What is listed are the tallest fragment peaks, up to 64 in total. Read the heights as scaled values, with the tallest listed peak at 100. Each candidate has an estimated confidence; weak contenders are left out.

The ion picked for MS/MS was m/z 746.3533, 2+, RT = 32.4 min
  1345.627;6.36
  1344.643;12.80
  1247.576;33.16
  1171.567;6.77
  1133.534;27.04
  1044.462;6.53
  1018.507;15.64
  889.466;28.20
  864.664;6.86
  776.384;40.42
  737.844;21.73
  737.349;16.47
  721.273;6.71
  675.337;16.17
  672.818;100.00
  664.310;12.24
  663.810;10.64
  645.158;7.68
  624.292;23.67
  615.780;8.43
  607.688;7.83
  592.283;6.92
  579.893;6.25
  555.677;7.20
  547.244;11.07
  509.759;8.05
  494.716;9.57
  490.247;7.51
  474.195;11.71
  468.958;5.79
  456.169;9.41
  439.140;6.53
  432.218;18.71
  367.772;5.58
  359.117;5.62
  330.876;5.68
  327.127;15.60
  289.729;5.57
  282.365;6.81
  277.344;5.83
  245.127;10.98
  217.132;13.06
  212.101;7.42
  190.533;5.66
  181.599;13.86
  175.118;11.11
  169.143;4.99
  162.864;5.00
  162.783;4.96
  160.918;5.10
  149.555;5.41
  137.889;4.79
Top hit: FPNDQ(deam)LTKDQER (near certain, 99%)
Mods: deamidation on Q5 | Elemental formula: C63H98N18O24 | Error: -5.4 ppm | Explained intensity: 71% | Backbone bonds with an ion: 10 of 11 | Neutral mass: 1490.692 Da | Residues the ladder does not order: Q10-E11
Explained peaks: {"y1": 175.118, "int(PN)": 212.101, "a2": 217.132, "b2": 245.127, "int(PND)": 327.127, "int(NDQ(deam))": 359.117, "y3": 432.218, "int(PNDQ(deam))": 456.169, "b4": 474.195, "y8++": 509.759, "y4": 547.244, "y10-NH3++": 615.780, "y10++": 624.292, "y11-H2O++": 663.810, "y11-NH3++": 664.310, "y11++": 672.818, "y5": 675.337, "parent-H2O++": 737.349, "parent-NH3++": 737.844, "y6": 776.384, "y7": 889.466, "y8": 1018.507, "y9": 1133.534, "y10": 1247.576}

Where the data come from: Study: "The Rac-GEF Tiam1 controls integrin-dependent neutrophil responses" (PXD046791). Taxon: Mus musculus. The study asks how the Rac-GEF Tiam1 controls neutrophil adhesion, migration and effector responses. Proteins binding nucleotide-free GST-Rac1-G15A were pulled down from fMLP-stimulated wild type and Tiam1 knockout mouse neutrophils and identified by mass spectrometry. The protein sample was treated with trypsin for digestion. Precursors were fragmented using HCD; instrument: Orbitrap Fusion Lumos.